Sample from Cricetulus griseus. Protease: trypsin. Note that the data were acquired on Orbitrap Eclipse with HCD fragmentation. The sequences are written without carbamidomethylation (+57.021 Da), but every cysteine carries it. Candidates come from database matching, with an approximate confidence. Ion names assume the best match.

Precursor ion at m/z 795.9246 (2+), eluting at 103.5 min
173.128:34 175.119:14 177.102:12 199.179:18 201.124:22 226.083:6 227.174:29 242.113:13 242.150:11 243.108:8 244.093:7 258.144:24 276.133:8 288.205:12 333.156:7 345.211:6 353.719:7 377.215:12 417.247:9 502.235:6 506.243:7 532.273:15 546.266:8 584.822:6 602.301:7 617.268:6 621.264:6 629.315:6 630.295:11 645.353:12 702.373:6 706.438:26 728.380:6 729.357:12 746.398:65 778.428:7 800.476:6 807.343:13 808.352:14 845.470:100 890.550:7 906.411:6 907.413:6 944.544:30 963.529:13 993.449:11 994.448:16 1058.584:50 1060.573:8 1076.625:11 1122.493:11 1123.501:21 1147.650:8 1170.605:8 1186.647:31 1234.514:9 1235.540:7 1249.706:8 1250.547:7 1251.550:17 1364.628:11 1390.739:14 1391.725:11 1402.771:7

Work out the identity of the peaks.
175.12 → y1 +R
288.21 → y2 +L
417.25 → y3 +E
532.27 → y4 +D
645.35 → y5 +I
746.40 → y6 +T
845.47 → y7 +V
944.54 → y8 +V
1058.58 → y9 +N
1186.65 → y10 +Q
1390.74 → y12 +GF
201.12 → b2 +SL
258.14 → b3 +G
584.82 → y10-H2O++
629.32 → b6-H2O
630.30 → b6-NH3
728.38 → b7-H2O
729.36 → b7-NH3
173.13 → a2
243.11 → internal QN
276.13 → internal FQ
333.16 → internal GFQ

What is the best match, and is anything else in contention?
SLGFQNVVTIDELR (firm)
Likely also present: LLIQESVWDEAMR (2+), giving b2 227.17, y4 506.24, y5 621.26, y6 807.34, y7 906.41, y8 993.45, y9 1122.49, y10 1250.55